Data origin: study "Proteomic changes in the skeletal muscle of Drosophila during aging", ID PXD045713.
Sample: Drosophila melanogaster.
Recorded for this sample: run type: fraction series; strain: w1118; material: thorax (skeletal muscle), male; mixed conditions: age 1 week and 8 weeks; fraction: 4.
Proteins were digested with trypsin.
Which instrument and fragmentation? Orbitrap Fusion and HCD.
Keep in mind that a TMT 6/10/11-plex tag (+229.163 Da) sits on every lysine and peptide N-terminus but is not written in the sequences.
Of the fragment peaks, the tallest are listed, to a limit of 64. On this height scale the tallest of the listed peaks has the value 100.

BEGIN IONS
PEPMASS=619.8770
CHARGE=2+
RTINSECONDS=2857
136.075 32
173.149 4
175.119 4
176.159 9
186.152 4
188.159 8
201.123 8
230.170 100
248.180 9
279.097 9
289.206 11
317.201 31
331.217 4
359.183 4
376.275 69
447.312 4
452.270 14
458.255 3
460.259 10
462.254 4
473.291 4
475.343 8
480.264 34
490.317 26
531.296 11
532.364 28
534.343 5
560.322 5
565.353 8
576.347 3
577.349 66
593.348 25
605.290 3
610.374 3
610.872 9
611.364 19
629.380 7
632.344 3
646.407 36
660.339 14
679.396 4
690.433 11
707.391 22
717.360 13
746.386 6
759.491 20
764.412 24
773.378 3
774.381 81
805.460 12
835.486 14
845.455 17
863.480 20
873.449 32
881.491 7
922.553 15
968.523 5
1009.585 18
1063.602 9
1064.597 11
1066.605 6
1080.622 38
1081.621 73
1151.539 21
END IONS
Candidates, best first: {"SYLNGVK": "99%"}
Modifications: only the fixed ones; Calculated mass: 1237.7436 Da; Error: -3.4 ppm; Share of listed intensity explained: 48%; Source protein: Chloride channel protein (ClC-b, Q7JZ25); Position in protein: 237-243; Species: Drosophila melanogaster
Annotation: 376.28: y1, 475.34: y2, 532.36: y3, 646.41: y4, 759.49: y5, 922.55: y6, 317.20: b1, 480.26: b2, 593.35: b3, 707.39: b4, 764.41: b5, 863.48: b6, 629.38: y4-NH3, 462.25: b2-H2O, 289.21: a1, 452.27: a2, 565.35: a3, 679.40: a4, 835.49: a6, 610.87: precursor-H2O²⁺, 611.36: precursor-NH3²⁺, 136.08: imm(Y), 230.17: intact tag